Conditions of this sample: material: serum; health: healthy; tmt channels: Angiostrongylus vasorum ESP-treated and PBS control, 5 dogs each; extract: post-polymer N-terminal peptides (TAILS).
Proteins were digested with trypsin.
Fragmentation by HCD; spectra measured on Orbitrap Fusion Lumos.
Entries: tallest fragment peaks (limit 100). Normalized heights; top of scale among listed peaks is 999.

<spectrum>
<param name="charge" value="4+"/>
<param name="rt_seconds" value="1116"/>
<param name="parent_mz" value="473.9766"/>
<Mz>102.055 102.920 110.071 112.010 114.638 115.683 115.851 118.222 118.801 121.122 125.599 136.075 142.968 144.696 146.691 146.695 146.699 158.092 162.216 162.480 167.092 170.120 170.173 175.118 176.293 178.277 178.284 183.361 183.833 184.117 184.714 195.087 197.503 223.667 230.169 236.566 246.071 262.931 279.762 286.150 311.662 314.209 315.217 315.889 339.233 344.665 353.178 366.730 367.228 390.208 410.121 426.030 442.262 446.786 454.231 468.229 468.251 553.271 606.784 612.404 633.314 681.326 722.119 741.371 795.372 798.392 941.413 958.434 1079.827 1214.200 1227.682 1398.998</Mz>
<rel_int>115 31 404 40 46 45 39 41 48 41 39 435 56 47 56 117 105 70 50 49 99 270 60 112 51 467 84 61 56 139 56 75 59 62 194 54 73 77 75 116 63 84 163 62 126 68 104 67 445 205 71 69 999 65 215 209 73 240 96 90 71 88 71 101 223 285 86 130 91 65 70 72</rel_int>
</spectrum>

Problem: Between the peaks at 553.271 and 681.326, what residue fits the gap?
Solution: Here the gap is 128.055, a match for glutamine (Q) with its residue mass of 128.059.

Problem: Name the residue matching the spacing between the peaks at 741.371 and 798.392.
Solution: The gap amounts to 57.021; the matching residue is glycine (G) at residue mass 57.021.

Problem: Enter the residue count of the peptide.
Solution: 14 residues.

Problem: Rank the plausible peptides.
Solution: {"(+229.16)-HEGSTGHYNQYSQR": "99%"}

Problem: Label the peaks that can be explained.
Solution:
367.23 → b1
136.08 → immonium Y
110.07 → immonium H
798.39 → b6
553.27 → y4
795.37 → y6
468.23 → b7^2
390.21 → y3
230.17 → intact tag
184.12 → b1^2
958.43 → y7
339.23 → a1
286.15 → y2-NH3
102.06 → immonium E
175.12 → y1
741.37 → b5
606.78 → b9^2
681.33 → y5
941.41 → y7-NH3
158.09 → y1-NH3
311.66 → b4-H2O^2

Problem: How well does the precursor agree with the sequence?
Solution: m/z calculated: 473.9764. Resulting error: +0.5 ppm.

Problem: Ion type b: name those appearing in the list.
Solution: b1, b5, b6, b7 and b9.